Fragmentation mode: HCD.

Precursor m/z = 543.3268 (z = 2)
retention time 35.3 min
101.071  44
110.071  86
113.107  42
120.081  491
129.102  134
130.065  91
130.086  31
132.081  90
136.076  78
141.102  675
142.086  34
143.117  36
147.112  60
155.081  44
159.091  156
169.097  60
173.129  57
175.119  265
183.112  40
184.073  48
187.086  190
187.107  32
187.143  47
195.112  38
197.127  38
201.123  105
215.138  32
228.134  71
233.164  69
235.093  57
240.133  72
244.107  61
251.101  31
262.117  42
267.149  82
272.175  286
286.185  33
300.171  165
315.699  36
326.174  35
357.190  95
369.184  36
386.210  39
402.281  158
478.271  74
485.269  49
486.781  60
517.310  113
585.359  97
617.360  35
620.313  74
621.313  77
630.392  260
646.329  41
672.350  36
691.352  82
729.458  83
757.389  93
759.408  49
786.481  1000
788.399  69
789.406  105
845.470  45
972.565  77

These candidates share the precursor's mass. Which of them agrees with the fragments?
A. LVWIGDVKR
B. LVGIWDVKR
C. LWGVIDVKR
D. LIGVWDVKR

Option C.

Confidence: 99%
Annotation: 159.091 W immonium; 175.119 y1; 244.107 internal-WG; 272.175 a2; 286.185 y2-NH3; 300.171 b2; 315.699 y5 2+; 357.190 b3; 402.281 y3; 478.271 y8-NH3 2+; 486.781 y8 2+; 517.310 y4; 630.392 y5; 729.458 y6; 786.481 y7; 972.565 y8